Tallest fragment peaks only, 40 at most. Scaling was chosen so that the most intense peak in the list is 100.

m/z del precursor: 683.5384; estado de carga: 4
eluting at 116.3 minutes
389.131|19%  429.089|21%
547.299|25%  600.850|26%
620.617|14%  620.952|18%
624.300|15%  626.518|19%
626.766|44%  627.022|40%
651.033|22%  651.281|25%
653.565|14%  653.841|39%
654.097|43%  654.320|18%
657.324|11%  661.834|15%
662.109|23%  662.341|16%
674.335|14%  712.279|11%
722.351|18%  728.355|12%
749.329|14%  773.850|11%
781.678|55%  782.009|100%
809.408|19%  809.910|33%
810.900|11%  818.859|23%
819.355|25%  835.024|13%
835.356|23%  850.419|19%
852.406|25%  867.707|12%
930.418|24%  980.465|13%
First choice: MPC[+57.0215]PPEC[+57.0215]PESLHDLMC[+57.0215]QC[+57.0215]WRK, probability 90%
PTMs: carbamidomethylation on C3, carbamidomethylation on C7, carbamidomethylation on C16 and carbamidomethylation on C18; Calculated mass: 2730.1303 Da; Precursor error: -2.1 ppm; Backbone bonds with an ion: 6 of 20; Protein's organism: Mus musculus; Measured neutral mass: 2730.124 Da; Stretches of unproven order: M1-P2, P5-E6, P8-S10, L11-K21
Marked peaks: 773.850 is y11++, 930.418 is y14++, 620.617 is y14+++, 749.329 is y17+++, 781.678 is y18+++, 835.024 is y19+++, 626.518 is y19++++, 389.131 is b3, 712.279 is b6, 620.952 is y14+++ isotope, 626.766 is y19++++ isotope, 627.022 is y19++++ 2nd isotope, 782.009 is y18+++ isotope, 835.356 is y19+++ isotope

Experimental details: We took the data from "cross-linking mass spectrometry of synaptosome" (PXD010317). Organism: Mus musculus. Sample details: run type: fraction series; strain: C57BL/6; material: hippocampus; extract: synaptosome fraction; treatment: DSSO cross-linking; fraction: SCX fraction 19. Enzymatic digestion was performed using trypsin. Instrument = LTQ Orbitrap Elite; fragmentation = CID.